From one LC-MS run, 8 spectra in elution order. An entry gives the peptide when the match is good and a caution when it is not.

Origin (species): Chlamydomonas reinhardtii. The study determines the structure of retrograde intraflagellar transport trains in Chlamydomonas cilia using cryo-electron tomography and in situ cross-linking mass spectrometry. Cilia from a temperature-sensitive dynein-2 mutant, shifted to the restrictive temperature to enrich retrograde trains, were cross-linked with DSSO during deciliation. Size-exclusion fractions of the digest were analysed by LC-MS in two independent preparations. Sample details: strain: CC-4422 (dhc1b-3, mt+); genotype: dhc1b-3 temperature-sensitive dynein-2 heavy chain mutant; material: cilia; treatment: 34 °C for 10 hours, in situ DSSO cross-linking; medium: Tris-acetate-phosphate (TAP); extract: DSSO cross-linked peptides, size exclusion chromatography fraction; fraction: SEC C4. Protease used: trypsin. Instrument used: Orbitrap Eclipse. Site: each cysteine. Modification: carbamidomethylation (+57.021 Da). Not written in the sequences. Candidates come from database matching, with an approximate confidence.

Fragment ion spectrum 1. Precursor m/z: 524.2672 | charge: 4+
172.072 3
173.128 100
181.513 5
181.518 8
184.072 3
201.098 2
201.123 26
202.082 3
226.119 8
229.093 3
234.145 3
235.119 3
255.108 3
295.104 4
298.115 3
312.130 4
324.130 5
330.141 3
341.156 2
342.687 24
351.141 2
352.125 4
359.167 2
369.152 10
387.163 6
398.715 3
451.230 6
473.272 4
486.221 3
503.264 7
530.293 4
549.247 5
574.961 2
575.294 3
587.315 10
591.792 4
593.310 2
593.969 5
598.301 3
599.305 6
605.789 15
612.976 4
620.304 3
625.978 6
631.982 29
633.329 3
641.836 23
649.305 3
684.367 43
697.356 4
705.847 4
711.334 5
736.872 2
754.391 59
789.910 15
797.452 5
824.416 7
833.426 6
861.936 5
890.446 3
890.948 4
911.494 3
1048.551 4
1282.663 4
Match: SLGGGGSAPQPHHNLPGGPAASK
Conf.: very strong
Not ruled out: -
Ions assigned:
mz,ion
234.145,y2
473.272,y5
530.293,y6
587.315,y7
684.367,y8
342.687,y8(2+)
797.452,y9
911.494,y10
1048.551,y11
593.310,y12(2+)
1282.663,y13
641.836,y13(2+)
754.391,y15(2+)
503.264,y15(3+)
789.910,y16(2+)
833.426,y17(2+)
861.936,y18(2+)
574.961,y18(3+)
890.446,y19(2+)
593.969,y19(3+)
612.976,y20(3+)
631.982,y21(3+)
201.123,b2
649.305,b14(2+)
705.847,b15(2+)
633.329,y13-17(2+)
697.356,y14-17(2+)
824.416,y17-18(2+)
173.128,a2
172.072,internal GGG
184.072,internal GGS-18
202.082,internal GGS
226.119,internal PQ
229.093,internal GGGG
235.119,internal PH
451.230,internal PGGPAA
486.221,internal PHHN
599.305,internal PHHNL
711.334,internal PQPHHN
575.294,y18(3+) isotope
890.948,y19(2+) isotope

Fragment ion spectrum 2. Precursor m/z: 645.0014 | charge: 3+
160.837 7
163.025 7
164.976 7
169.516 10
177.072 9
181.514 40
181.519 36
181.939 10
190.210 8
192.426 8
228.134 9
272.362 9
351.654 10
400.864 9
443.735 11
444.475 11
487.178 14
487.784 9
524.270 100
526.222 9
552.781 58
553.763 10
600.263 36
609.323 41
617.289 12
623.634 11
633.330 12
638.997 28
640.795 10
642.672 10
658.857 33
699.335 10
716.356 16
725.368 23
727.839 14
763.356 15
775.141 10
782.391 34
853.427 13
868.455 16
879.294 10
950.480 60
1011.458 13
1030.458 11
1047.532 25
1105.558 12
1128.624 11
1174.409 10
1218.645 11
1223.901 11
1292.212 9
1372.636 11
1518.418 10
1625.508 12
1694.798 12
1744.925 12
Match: QSSSNLVLGPPAGPASHASR
Conf.: strong
Not ruled out: -
Ions assigned:
mz,ion
725.368,y7
782.391,y8
853.427,y9
950.480,y10
1047.532,y11
524.270,y11(2+)
552.781,y12(2+)
609.323,y13(2+)
658.857,y14(2+)
617.289,b6
716.356,b7
487.178,b5-17
600.263,b6-17
699.335,b7-17
868.455,b9-18
638.997,precursor-18(3+)
228.134,internal NL

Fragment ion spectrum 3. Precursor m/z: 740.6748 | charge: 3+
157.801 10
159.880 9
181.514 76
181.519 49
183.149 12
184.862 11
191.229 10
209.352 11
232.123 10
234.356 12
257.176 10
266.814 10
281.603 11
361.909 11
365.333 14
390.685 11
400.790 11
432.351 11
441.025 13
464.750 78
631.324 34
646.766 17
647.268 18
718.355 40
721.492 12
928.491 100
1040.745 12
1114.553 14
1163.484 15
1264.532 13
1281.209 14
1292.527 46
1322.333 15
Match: IDASKCEACAGEPLSPVCGAK
Conf.: strong
Not ruled out: -
Ions assigned:
mz,ion
631.324,y6
718.355,y7
928.491,y9
464.750,y9(2+)
1114.553,y11
1163.484,b11
1292.527,b12
646.766,b12(2+)
1264.532,a12
647.268,b12(2+) isotope

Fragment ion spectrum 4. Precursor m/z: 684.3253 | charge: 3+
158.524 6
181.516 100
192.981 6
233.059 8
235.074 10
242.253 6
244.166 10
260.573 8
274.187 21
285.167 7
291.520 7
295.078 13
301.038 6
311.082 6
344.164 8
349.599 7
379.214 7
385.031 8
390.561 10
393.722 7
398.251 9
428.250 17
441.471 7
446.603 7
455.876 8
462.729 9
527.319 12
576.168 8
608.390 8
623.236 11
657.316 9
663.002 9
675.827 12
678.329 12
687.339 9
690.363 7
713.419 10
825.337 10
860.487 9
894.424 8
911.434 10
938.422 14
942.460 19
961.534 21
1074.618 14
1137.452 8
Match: AGRLPLMECETEGAEM(ox)LK
Conf.: weak
Not ruled out: -
Ions assigned:
mz,ion
894.424,y8
285.167,b3
398.251,b4
608.390,b6
678.329,precursor-18(3+)

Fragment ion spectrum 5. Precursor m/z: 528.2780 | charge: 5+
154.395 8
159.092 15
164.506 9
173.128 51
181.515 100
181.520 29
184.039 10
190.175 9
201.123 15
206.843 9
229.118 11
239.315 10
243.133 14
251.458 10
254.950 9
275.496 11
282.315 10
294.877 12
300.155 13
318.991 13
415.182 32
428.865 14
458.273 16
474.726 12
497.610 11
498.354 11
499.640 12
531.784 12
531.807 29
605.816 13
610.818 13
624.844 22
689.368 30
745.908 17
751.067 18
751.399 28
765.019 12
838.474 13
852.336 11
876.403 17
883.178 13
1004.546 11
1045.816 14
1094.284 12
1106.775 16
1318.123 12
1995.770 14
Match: TVDACRPYLALEWFNREAIGKK
Conf.: strong
Not ruled out: -
Ions assigned:
mz,ion
458.273,y8(2+)
531.807,y9(2+)
624.844,y10(2+)
689.368,y11(2+)
745.908,y12(2+)
497.610,y12(3+)
751.067,y18(3+)
201.123,b2
173.128,a2
159.092,imm. W
751.399,y18(3+) isotope

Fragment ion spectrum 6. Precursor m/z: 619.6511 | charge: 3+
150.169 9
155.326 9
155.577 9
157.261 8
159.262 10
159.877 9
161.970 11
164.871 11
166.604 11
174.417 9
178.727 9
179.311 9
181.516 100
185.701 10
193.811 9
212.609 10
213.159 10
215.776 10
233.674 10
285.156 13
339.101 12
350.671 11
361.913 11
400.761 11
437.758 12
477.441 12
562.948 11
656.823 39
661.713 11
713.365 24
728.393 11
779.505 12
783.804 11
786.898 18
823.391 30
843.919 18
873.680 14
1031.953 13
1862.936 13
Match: GLNFITTFSLRTEDDK
Conf.: strong
Not ruled out: -
Ions assigned:
mz,ion
656.823,y11(2+)
713.365,y12(2+)
786.898,y13(2+)
843.919,y14(2+)
562.948,y14(3+)
285.156,b3

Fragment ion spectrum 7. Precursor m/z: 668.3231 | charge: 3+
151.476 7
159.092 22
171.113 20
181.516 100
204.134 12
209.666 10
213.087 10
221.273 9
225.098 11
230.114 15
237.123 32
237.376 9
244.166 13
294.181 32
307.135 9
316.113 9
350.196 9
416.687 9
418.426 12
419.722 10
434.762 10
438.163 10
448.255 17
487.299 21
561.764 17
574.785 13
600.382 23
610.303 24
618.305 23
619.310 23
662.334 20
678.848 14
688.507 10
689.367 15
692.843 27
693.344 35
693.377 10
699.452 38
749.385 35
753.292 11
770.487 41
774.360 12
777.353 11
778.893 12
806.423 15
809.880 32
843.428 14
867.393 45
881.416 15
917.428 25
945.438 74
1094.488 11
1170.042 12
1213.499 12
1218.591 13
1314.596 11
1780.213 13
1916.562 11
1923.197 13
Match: IGVDAEEASHLMNNLDFK
Conf.: strong
Not ruled out: -
Ions assigned:
mz,ion
294.181,y2
881.416,y7
1218.591,y10
774.360,y13(2+)
809.880,y14(2+)
867.393,y15(2+)
945.438,y17(2+)
171.113,b2
619.310,y5-17
316.113,internal DAE

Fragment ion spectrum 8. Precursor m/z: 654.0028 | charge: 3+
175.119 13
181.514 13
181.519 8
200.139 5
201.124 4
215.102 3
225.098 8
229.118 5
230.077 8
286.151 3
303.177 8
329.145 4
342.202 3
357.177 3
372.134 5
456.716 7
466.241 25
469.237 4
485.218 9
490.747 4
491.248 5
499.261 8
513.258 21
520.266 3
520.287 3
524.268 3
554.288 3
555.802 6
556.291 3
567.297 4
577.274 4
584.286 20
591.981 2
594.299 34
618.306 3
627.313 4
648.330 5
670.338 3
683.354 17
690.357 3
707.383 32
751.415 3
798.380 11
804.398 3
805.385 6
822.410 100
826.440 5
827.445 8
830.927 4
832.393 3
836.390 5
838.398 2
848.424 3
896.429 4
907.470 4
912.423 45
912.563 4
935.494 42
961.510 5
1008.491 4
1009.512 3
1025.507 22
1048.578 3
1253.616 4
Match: SHM(ox)LVVDNLLDLQYQR
Conf.: very strong
Not ruled out: -
Ions assigned:
mz,ion
175.119,y1
303.177,y2
466.241,y3
594.299,y4
707.383,y5
822.410,y6
935.494,y7
1048.578,y8
225.098,b2
372.134,b3
485.218,b4
584.286,b5
683.354,b6
798.380,b7
912.423,b8
456.716,b8(2+)
1025.507,b9
513.258,b9(2+)
1253.616,b11
627.313,b11(2+)
286.151,y2-17
577.274,y4-17
690.357,y5-17
804.398,y6-18
805.385,y6-17
520.287,b5-64
848.424,b8-64
961.510,b9-64
618.306,b11-18(2+)
556.291,a5
648.330,precursor-17(3+)
201.124,internal LD-28
215.102,internal VD
229.118,internal LD
230.077,internal DN
329.145,internal VDN
342.202,internal LLD
357.177,internal DLQ